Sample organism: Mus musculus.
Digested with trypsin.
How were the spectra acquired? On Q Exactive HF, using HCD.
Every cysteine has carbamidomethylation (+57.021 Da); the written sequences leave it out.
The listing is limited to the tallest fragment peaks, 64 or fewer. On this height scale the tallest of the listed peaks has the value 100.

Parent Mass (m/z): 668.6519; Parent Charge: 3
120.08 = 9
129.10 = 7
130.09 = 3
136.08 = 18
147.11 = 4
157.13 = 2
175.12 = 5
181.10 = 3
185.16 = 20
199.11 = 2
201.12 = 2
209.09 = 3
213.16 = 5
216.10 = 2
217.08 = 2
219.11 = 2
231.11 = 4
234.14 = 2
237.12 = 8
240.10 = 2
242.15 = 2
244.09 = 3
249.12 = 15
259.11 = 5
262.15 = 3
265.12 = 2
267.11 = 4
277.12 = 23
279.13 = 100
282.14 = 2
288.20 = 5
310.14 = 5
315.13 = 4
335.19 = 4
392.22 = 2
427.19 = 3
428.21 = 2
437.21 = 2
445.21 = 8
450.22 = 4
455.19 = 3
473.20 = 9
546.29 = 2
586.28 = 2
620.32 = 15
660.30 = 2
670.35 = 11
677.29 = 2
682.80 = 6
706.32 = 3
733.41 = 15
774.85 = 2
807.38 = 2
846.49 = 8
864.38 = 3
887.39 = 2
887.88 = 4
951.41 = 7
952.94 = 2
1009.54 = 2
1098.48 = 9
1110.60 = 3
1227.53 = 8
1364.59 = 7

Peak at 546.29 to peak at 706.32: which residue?
Between the peaks lies a gap of 160.03, matching cysteine (C) with carbamidomethylation, for which the residue mass is 160.03.

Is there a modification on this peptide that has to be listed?
Negative.

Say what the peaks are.
175.12 [y1] | 288.20 [y2] | 546.29 [y4] | 706.32 [y5] | 864.38 [y7] | 951.41 [y8] | 1098.48 [y9] | 1227.53 [y10] | 1364.59 [y11] | 682.80 [y11++] | 774.85 [y13++] | 952.94 [y16++] | 213.16 [b2] | 887.39 [y15-H2O++] | 887.88 [y15-NH3++] | 185.16 [a2] | 315.13 [int(QDA)] | 437.21 [int(DAIH)] | 120.08 [immonium F]

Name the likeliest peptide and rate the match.
VLQDAIHEFSGTCEELR
Confidence: 0.99
Another precursor seems to contribute: EPTYLLGIDTSK, 2+, precursor 668.85. Ions: 147.11 [y1] | 234.14 [y2] | 335.19 [y3] | 450.22 [y4] | 620.32 [y6] | 733.41 [y7] | 846.49 [y8] | 1110.60 [y10]